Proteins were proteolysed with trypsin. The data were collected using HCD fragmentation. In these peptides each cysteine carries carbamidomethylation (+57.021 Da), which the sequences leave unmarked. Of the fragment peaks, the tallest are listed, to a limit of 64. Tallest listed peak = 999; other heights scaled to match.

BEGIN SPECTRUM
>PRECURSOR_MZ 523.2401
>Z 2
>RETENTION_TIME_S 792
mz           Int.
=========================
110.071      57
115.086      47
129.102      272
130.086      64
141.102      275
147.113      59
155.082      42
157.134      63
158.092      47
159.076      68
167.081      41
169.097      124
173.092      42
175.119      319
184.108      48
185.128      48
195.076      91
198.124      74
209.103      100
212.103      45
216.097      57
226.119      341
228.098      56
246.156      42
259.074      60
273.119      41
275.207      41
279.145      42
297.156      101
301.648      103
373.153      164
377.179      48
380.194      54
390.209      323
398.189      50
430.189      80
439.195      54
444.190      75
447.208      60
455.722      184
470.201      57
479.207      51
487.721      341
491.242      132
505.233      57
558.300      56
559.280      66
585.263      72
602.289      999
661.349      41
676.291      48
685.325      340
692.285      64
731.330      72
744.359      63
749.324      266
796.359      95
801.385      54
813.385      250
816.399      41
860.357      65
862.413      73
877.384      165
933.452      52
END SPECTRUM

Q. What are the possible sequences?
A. APQM[Oxidation]PDSQR [0.99]

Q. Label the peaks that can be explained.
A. 175.119 = y1 | 390.209 = y3 | 505.233 = y4 | 602.289 = y5 | 301.648 = y5++ | 749.324 = y6 | 877.384 = y7 | 439.195 = y7++ | 487.721 = y8++ | 169.097 = b2 | 297.156 = b3 | 444.190 = b4 | 158.092 = y1-NH3 | 585.263 = y5-NH3 | 685.325 = y6-CH4SO | 813.385 = y7-CH4SO | 860.357 = y7-NH3 | 430.189 = y7-H2O++ | 455.722 = y8-CH4SO++ | 479.207 = y8-NH3++ | 279.145 = b3-H2O | 380.194 = b4-CH4SO | 141.102 = a2 | 491.242 = p-CH4SO++ | 198.124 = PQ-CO internal | 216.097 = SQ internal | 226.119 = PQ internal | 373.153 = PQM[Oxidation] internal

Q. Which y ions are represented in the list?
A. y1, y3, y4, y5, y6, y7 and y8.

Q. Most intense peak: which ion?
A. m/z 602.289 represents y5, namely the last 5 residues (PDSQR), charge 1+.

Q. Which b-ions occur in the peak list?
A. b2, b3 and b4.

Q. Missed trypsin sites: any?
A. Missed cleavages: none.